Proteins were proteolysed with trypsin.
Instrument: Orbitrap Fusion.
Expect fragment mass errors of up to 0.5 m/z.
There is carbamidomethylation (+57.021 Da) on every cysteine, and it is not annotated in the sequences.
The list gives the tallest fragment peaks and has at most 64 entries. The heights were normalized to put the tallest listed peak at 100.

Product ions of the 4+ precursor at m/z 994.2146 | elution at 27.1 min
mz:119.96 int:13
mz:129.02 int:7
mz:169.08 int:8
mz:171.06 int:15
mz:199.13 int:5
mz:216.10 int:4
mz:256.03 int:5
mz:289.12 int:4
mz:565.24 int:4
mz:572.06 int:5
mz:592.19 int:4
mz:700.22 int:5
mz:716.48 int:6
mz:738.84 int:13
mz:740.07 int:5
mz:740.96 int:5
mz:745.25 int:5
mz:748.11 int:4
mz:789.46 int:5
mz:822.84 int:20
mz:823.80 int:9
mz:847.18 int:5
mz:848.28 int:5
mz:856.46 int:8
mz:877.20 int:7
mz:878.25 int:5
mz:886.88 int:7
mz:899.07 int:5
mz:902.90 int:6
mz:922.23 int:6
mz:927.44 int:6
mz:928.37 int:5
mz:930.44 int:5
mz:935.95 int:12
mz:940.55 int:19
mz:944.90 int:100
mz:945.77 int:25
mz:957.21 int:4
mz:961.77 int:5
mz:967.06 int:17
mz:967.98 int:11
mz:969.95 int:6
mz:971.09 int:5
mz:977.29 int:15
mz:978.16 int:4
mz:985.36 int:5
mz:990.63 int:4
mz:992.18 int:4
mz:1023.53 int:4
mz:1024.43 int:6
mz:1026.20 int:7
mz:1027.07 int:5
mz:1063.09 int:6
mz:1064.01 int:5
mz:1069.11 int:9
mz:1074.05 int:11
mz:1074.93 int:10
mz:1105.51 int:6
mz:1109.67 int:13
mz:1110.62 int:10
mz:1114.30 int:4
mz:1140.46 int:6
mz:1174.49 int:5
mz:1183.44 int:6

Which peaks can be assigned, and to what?
imm(F) 119.96
a2 171.06
b2 199.13
y12^2 738.84
y14^2 822.84
y16^2 967.06
y26^3 977.29
y28^3 1069.11
y18^2 1074.05
y19^2 1109.67

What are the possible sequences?
  VVPASTSQQFFSGASDFATICKPAPYSHDEEAMLER | 99%